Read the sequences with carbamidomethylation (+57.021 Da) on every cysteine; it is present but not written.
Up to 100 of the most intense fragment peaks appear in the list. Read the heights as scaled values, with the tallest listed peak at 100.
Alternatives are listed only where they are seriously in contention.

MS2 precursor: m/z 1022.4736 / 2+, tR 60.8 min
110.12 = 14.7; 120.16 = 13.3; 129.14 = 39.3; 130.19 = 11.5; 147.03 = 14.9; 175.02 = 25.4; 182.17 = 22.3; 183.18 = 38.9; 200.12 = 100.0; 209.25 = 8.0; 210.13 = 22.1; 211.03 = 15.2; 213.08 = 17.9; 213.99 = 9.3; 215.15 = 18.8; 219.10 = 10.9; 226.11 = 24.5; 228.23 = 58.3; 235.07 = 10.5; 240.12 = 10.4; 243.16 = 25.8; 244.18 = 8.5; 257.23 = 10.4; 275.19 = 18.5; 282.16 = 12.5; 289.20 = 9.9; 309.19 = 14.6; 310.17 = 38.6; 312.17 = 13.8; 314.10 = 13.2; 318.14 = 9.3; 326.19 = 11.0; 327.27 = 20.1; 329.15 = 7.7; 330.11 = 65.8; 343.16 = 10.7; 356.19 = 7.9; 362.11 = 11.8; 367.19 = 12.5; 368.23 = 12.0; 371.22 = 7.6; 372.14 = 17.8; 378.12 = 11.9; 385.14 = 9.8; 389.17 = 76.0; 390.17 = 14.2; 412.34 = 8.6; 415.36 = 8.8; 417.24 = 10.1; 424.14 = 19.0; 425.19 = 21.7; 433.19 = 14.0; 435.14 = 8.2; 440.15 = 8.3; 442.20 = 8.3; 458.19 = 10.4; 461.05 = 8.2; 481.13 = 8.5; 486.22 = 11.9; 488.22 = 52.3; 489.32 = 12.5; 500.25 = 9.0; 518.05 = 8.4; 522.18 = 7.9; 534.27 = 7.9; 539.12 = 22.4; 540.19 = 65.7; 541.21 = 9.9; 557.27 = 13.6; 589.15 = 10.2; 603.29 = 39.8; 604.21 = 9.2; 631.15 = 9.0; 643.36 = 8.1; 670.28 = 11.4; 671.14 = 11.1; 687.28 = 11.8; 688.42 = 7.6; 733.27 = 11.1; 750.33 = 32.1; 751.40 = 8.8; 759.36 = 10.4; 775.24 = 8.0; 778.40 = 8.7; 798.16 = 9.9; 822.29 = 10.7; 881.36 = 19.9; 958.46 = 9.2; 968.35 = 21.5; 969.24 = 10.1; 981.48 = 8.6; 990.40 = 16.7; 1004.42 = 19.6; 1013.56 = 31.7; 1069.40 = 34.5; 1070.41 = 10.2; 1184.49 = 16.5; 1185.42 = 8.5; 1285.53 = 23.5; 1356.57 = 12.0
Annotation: 147.03 = y1 +K, 275.19 = y2 +K, 389.17 = y3 +N, 488.22 = y4 +V, 603.29 = y5 +D, 750.33 = y6 +F, 881.36 = y7 +M, 968.35 = y8 +S, 1069.40 = y9 +T, 1184.49 = y10 +D, 1285.53 = y11 +T, 643.36 = y11^2, 1356.57 = y12 +A, 228.23 = b2 +QV, 327.27 = b3 +V, 442.20 = b4 +D, 557.27 = b5 +D, 759.36 = b7 +MA, 371.22 = y3-H2O, 372.14 = y3-NH3, 733.27 = y6-NH3, 210.13 = b2-H2O, 309.19 = b3-H2O, 310.17 = b3-NH3, 424.14 = b4-H2O, 425.19 = b4-NH3, 539.12 = b5-H2O, 540.19 = b5-NH3, 200.12 = a2, 958.46 = y17^2 or b9-NH3, 1013.56 = prec-H2O^2, 390.17 = y3 iso1, 489.32 = y4 iso1, 541.21 = b5-NH3 iso1, 604.21 = y5 iso1, 751.40 = y6 iso1, 969.24 = y8 iso1, 1070.41 = y9 iso1, 1185.42 = y10 iso1
Sequence: QVVDDMATDTSMFDVNKK [almost certain]
Calculated monoisotopic mass: 2042.9289 Da | Precursor error: +1.8 ppm | Share of listed intensity explained: 53% | Cleavages seen: 16 of 17

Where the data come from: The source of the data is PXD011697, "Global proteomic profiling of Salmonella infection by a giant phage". Sample: Salmonella phage SPN3US. The sample: material: cells; medium: M9CA medium with glucose. Proteins were digested with trypsin. Spectra were acquired on Orbitrap Fusion Lumos. Expect fragment mass errors of up to 0.5 m/z.